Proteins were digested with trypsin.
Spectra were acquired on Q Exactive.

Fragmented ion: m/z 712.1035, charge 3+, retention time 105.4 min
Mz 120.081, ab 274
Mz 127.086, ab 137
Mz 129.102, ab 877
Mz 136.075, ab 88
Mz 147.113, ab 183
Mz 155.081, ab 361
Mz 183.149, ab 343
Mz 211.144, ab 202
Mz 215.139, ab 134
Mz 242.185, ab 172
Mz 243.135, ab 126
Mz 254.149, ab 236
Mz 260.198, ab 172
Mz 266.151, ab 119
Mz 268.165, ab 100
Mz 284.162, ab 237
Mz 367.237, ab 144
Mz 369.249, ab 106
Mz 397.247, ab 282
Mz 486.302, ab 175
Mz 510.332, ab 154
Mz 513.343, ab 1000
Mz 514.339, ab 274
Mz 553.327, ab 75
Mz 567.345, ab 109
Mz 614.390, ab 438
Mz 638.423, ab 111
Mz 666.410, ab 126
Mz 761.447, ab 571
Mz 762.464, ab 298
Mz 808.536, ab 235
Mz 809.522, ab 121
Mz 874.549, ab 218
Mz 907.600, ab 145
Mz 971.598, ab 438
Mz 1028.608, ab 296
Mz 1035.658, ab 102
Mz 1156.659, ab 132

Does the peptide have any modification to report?
No, there is none to report.

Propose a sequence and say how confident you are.
LKPSVIIGVAGAGPLFTPGVIK (very strong, 99%)

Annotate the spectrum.
120.081,immonium F
127.086,internal GP-CO
129.102,y1-H2O+
147.113,y1+
155.081,internal GP
183.149,internal PL-CO
211.144,internal PL
242.185,b2+
254.149,internal PGV
260.198,y2+
266.151,internal PSV-H2O
268.165,internal GPL
284.162,internal PSV
367.237,internal PGVI
397.247,internal PSVI
486.302,y9++
510.332,internal PSVII
513.343,y5+
614.390,y6+
638.423,b6+
761.447,y7+
808.536,b8+
874.549,y8+
907.600,b9+
971.598,y9+
1028.608,y10+
1035.658,b11+
1156.659,y12+

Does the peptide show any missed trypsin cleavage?
No missed sites.